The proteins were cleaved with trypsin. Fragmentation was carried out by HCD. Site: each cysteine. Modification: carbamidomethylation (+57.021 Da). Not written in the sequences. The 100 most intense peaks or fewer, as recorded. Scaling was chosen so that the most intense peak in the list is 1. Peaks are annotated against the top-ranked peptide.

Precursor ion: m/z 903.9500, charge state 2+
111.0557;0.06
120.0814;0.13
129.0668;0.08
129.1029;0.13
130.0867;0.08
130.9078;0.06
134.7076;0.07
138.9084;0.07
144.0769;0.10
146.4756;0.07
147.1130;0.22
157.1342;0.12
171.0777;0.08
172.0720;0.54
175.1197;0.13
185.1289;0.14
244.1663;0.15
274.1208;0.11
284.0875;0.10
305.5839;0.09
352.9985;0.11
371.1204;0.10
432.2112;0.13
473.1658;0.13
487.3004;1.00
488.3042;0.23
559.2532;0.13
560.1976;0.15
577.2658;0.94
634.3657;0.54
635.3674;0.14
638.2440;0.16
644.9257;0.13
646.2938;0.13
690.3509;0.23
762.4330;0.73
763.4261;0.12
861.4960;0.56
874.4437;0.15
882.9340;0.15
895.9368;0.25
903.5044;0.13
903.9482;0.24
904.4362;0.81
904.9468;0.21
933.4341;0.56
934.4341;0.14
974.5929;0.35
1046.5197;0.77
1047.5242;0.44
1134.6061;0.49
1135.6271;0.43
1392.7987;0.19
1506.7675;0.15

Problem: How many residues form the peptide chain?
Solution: It has 15 residues.

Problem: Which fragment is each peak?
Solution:
  120.0814 Imm-F
  129.1029 y1-H2O
  130.0867 y1-NH3
  144.0769 a1
  147.1130 y1
  172.0720 b1
  274.1208 int(LC)
  284.0875 b2-NH3
  473.1658 b4
  487.3004 y4
  488.3042 y4 M+1
  560.1976 b5
  634.3657 y5
  635.3674 y5 M+1
  762.4330 y6
  861.4960 y7
  903.9482 p^2
  974.5929 y8
  1134.6061 y9
  1506.7675 y13

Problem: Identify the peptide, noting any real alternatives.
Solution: (carb)-QEDGSLCLVQFPSRK [good]

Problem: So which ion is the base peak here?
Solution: m/z 487.3004 is assigned as y4, that is, the last 4 residues (PSRK), charge 1+.